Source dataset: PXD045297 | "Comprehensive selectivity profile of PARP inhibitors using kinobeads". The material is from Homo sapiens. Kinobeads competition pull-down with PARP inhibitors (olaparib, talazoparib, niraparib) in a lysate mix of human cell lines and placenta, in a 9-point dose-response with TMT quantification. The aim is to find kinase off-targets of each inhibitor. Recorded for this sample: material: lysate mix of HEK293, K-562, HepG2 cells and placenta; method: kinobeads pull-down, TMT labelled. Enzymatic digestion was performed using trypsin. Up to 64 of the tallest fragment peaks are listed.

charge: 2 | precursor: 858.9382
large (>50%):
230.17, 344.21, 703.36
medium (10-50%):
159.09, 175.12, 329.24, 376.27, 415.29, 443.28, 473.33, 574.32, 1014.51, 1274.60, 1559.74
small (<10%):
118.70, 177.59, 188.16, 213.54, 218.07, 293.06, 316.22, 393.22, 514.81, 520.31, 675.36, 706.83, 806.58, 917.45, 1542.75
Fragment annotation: 230.17: intact tag, 344.21: b1, 703.36: b4, 1014.51: y8, 175.12: y1, 443.28: b2, 415.29: a2, 1274.60: y10, 574.32: b3, 159.09: imm. W, 1542.75: b11, 917.45: y7, 316.22: a1
Call: [TMT6plex]-NVMEPSQNNWLR
Estimated confidence: 0.99
Error: +0.1 ppm; Share of listed intensity explained: 73%; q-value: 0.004; From protein: Ephrin type-A receptor 4 (EPHA4, P54764); Residues: 74-85; Species: Homo sapiens; Measured neutral mass: 1715.862 Da